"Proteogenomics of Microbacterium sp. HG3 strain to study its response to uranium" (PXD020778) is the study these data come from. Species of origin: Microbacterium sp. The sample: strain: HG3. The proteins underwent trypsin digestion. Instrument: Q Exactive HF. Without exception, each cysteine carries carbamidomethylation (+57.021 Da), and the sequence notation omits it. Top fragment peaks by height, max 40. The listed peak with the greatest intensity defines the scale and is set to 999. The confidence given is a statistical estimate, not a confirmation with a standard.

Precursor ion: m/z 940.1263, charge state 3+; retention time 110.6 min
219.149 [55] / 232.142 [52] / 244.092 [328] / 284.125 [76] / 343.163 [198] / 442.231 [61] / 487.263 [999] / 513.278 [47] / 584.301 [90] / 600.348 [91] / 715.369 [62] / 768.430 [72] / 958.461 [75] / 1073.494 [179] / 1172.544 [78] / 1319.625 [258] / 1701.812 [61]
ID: DQVVAALAADYPDAVFVDQDDIPGTGR
Probability: 99%
Backbone bonds with an ion: 14 of 26; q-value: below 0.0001; Measured neutral mass: 2817.357 Da
What each peak is: 487.263: y5; 244.092: b2; 1319.625: y12; 343.163: b3; 1073.494: y10; 600.348: y6; 584.301: b6; 1172.544: y11; 284.125: PDA internal; 958.461: y9; 768.430: b8; 715.369: y7; 1701.812: y16; 442.231: b4; 232.142: y2